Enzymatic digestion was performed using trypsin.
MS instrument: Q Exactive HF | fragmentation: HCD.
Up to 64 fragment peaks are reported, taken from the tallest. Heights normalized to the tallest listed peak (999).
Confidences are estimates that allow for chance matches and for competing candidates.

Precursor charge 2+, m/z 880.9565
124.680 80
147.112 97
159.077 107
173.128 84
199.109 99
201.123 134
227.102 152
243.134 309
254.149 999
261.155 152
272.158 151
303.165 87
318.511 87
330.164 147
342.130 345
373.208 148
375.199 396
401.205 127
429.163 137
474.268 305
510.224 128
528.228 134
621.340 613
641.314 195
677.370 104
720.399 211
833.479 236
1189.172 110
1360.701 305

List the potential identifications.
* ASLEPEDSVLVFVNNK (confidence 0.99)

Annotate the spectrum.
147.112 y1
261.155 y2
375.199 y3
474.268 y4
621.340 y5
720.399 y6
833.479 y7
1360.701 y12
159.077 b2
272.158 b3
401.205 b4
254.149 b3-H2O
373.208 a4
173.128 int. SL-CO
199.109 int. EP-CO
201.123 int. SL
227.102 int. EP
243.134 int. LE
330.164 int. SLE
342.130 int. PED
429.163 int. PEDS
528.228 int. PEDSV
641.314 int. PEDSVL

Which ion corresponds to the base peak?
m/z 254.149 is identified as b3-H2O, representing the first 3 residues (ASL), charge 1+ after loss of water.

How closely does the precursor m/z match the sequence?
Error -0.4 ppm vs. calculated m/z 880.9569.

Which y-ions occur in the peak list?
y1, y2, y3, y4, y5, y6, y7 and y12.

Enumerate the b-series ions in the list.
b2, b3 and b4.